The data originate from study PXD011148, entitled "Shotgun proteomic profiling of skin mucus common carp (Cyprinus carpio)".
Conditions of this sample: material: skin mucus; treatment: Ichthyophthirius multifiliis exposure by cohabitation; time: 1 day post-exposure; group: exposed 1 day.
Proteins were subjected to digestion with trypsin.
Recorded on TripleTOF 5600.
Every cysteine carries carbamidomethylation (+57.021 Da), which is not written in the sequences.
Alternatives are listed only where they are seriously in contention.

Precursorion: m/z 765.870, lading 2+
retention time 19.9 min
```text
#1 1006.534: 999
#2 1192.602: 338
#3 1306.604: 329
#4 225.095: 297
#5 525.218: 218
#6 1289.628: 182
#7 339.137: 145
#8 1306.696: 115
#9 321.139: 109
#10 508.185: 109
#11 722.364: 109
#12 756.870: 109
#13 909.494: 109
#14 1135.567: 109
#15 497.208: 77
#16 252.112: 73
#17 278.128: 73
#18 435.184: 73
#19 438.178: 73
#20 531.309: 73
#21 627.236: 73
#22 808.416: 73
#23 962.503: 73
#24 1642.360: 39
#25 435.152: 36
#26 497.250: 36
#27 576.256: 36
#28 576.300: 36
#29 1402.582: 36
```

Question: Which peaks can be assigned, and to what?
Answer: 808.416: y7+; 909.494: y8+ +T; 1006.534: y9+ +P; 1135.567: y10+ +E; 1192.602: y11+ +G; 722.364: y13++ +HN; 225.095: b2+ +SH; 339.137: b3+ +N; 1289.628: y12-NH3+; 508.185: b5-NH3+; 756.870: prec-H2O++

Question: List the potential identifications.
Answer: SHNGEPTYNVSIGR 99%

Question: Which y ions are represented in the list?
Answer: y7, y8, y9, y10, y11 and y13.

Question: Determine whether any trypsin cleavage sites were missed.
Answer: There are none.

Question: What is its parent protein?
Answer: Profilin (A0A8C2KMA6), residues 91 to 104 (other genes whose proteins hold it: 4).